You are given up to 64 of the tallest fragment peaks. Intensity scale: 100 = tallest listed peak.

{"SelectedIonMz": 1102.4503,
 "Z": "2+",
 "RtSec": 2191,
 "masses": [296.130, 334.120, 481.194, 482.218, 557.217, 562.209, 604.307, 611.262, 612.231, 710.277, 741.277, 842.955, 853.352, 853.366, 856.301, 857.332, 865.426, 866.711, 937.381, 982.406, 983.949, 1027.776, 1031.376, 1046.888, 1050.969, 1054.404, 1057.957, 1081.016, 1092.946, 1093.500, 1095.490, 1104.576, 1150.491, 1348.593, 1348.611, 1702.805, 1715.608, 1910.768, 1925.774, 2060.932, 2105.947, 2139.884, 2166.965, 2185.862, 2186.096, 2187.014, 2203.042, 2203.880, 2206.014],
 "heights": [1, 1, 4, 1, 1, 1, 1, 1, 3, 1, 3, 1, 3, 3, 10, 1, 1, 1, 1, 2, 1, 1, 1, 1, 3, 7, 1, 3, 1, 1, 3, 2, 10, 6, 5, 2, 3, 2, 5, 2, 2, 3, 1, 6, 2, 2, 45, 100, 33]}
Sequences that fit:
* MFWM(ox)EDPTPAENQEC(cam)FR, probability 0.60
* M(ox)FWMEDPTPAENQEC(cam)FR, probability 0.35
The doubt is over which residue is modified.
Taxon: Escherichia coli
Precursor neutral mass: 2202.886 Da
Peaks accounted for, taking the likeliest candidate: {"482.218": "y3", "611.262": "y4", "612.231": "b4", "741.277": "b5", "853.366": "y6", "856.301": "b6", "982.406": "y7", "1054.404": "b8", "1150.491": "y9", "1348.593": "y11", "1925.774": "y15", "2203.880": "precursor"}

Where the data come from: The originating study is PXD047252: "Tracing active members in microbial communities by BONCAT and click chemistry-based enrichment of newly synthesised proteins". The study covers Saccharomyces cerevisiae and Escherichia coli str. K-12 substr. W3110. The study develops a workflow to enrich newly synthesised proteins labelled by BONCAT (azidohomoalanine) using click chemistry and streptavidin affinity capture for metaproteomics. It was tested on a mixture of AHA-labelled E. coli shifted from glucose to lactose and unlabelled yeast. It was then applied to a laboratory biogas reactor community shifted from glucose to ethanol. Experimental condition: extract: newly synthesised protein eluate (amino acid-blocked streptavidin beads). Digest: trypsin. The instrument in this experiment was Bruker Daltonics timsTOF series.